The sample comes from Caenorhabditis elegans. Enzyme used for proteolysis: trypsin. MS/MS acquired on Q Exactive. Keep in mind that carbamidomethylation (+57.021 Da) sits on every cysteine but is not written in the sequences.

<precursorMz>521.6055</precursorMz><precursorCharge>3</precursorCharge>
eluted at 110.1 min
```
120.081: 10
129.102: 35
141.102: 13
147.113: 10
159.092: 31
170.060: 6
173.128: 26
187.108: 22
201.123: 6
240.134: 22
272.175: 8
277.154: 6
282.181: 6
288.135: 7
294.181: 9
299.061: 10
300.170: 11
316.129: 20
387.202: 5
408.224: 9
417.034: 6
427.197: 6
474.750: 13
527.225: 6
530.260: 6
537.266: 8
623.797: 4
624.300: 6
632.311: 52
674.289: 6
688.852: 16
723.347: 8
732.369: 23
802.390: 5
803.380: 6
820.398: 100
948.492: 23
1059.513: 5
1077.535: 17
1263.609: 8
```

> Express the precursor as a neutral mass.
1561.795 Da, where the mass equals 3 times (m/z − 1.00728).

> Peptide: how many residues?
It contains 12 residues.

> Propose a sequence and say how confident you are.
{"VSIWEKPWENFK": 0.99}

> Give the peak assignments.
120.08 immonium F, 129.10 y(1)-H2O, 147.11 y(1), 159.09 immonium W, 173.13 SI-CO internal, 187.11 b(2), 201.12 SI internal, 272.18 IW-CO internal, 277.15 y(2)-NH3, 282.18 b(3)-H2O, 288.14 WE-CO internal, 294.18 y(2), 300.17 IW internal, 316.13 WE internal, 387.20 SIW internal, 408.22 y(3), 474.75 y(7)²⁺, 527.23 PWEN internal, 530.26 y(8)-H2O²⁺, 537.27 y(4), 623.80 y(9)-NH3²⁺, 624.30 y(9)-NH3²⁺+i, 632.31 y(9)²⁺, 674.29 PWENF internal, 688.85 y(10)²⁺, 723.35 y(5), 732.37 y(11)²⁺, 802.39 y(6)-H2O, 820.40 y(6), 948.49 y(7), 1077.54 y(8), 1263.61 y(9)

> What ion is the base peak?
Ion y(6) is the peak at m/z 820.398: the last 6 residues (PWENFK), charge 1+.